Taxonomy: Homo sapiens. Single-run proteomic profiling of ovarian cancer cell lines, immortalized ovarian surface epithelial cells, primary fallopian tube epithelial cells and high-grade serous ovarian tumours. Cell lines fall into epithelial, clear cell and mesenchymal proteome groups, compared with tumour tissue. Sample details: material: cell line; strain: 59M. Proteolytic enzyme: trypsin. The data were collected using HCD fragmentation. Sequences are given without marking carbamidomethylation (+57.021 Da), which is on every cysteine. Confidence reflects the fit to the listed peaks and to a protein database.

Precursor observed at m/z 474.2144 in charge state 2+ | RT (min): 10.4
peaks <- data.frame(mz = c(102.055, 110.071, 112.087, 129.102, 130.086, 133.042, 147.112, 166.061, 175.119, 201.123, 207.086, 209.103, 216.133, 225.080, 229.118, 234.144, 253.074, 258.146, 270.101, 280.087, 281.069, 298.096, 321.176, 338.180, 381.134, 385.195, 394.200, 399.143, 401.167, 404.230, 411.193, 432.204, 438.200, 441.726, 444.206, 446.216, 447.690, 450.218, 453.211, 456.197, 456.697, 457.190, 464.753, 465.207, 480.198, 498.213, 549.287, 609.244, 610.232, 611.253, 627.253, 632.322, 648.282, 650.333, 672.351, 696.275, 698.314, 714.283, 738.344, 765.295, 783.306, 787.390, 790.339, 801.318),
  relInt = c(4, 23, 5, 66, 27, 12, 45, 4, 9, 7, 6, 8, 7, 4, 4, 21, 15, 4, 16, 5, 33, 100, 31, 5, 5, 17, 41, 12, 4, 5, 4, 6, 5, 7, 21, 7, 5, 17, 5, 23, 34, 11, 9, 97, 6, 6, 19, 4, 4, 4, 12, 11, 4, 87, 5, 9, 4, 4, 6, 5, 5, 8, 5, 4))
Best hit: CHTVESSK [confident, 99%]
Modified residues: only the fixed ones | Elemental formula: C37H62N12O15S | Intensity explained: 74% | Backbone bonds with an ion: 7 of 7 | Precursor neutral mass: 946.414 Da | Residues whose order the peaks leave open: none
Assignments:
m/z 102.055: immonium E
m/z 110.071: immonium H
m/z 129.102: y1-H2O
m/z 130.086: y1-NH3
m/z 133.042: a1
m/z 147.112: y1
m/z 201.123: TV internal
m/z 216.133: y2-H2O
m/z 229.118: VE internal
m/z 234.144: y2
m/z 270.101: a2
m/z 280.087: b2-H2O
m/z 298.096: b2
m/z 321.176: y3
m/z 338.180: HTV internal
m/z 381.134: b3-H2O
m/z 385.195: y7-H2O 2+
m/z 394.200: y7 2+
m/z 399.143: b3
m/z 432.204: y4-H2O
m/z 450.218: y4
m/z 465.207: p-H2O 2+
m/z 480.198: b4-H2O
m/z 498.213: b4
m/z 549.287: y5
m/z 609.244: b5-H2O
m/z 627.253: b5
m/z 632.322: y6-H2O
m/z 650.333: y6
m/z 696.275: b6-H2O
m/z 714.283: b6
m/z 783.306: b7-H2O
m/z 787.390: y7
m/z 801.318: b7